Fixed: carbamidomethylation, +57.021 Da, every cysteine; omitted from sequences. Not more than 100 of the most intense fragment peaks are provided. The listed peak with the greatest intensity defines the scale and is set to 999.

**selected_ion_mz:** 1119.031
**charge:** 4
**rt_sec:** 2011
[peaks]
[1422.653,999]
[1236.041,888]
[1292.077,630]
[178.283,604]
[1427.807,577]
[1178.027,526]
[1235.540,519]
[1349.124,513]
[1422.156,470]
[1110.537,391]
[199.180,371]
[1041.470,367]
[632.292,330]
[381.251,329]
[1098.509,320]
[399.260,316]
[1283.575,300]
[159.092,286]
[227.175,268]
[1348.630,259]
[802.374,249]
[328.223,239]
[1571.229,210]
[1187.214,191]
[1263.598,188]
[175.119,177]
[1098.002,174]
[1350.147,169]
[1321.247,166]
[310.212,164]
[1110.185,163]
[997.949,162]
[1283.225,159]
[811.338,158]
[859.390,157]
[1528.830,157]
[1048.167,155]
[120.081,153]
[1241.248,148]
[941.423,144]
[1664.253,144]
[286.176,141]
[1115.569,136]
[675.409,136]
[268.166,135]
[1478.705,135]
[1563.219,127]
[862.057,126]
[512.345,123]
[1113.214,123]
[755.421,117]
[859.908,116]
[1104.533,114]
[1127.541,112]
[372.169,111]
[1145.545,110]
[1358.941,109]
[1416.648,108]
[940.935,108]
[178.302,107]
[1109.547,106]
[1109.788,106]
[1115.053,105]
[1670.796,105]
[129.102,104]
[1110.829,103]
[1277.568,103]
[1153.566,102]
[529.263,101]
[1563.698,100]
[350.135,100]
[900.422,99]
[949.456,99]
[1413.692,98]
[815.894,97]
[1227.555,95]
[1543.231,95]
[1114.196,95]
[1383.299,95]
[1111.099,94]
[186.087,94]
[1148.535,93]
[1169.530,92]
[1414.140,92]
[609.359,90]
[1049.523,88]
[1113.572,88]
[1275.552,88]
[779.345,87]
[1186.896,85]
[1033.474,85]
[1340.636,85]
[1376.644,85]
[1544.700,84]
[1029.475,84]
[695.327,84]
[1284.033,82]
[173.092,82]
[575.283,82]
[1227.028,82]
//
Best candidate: LLTALNECTEWGQIFILDCLSNYNPKDDREAQSICER with an M+1 precursor
Match confidence: fairly high
Chemical formula: C191H299N53O65S3
Calculated mass: 4471.0883 Da
Share of listed intensity explained: 60%
Backbone bonds with an ion: 22 of 36
Precursor neutral mass: 4472.095 Da (M+1 peak)
Order not shown by the fragments: N6-E7, C8-E10, G12-Q13, P25-D27, R29-E36
Peak annotations:
175.119 → y(1)
1148.535 → y(9)
1263.598 → y(10)
632.292 → y(10)++
802.374 → y(13)++
859.390 → y(14)++
940.935 → y(15)++
997.949 → y(16)++
1041.470 → y(17)++
1098.002 → y(18)++
1178.027 → y(19)++
1235.540 → y(20)++
1292.077 → y(21)++
1348.630 → y(22)++
1422.156 → y(23)++
1478.705 → y(24)++
1571.229 → y(26)++
1664.253 → y(27)++
227.175 → b(2)
328.223 → b(3)
399.260 → b(4)
512.345 → b(5)
755.421 → b(7)
1145.545 → b(10)
1169.530 → y(19)-NH3++
1227.028 → y(20)-NH3++
1283.575 → y(21)-NH3++
310.212 → b(3)-H2O
381.251 → b(4)-H2O
609.359 → b(6)-NH3
1127.541 → b(10)-H2O
199.180 → a(2)
173.092 → int TA
186.087 → int GQ
268.166 → int LTA-H2O
286.176 → int LTA
372.169 → int WGQ
120.081 → imm(F)
159.092 → imm(W)
1098.509 → y(18)++ iso1
1236.041 → y(20)++ iso1
1349.124 → y(22)++ iso1
1422.653 → y(23)++ iso1

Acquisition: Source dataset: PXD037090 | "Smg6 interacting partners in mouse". Source species: Mus musculus. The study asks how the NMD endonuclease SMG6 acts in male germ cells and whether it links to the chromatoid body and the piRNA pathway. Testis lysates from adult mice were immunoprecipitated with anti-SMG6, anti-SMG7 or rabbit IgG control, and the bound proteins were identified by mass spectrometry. Recorded for this sample: material: chromatoid body from testis; genotype: control (Smg6 floxed, Ngn3-Cre negative); extract: DDX4 immunoprecipitation (chromatoid body isolation). The protease used was trypsin. Precursors were fragmented using HCD; instrument: LTQ Orbitrap Elite.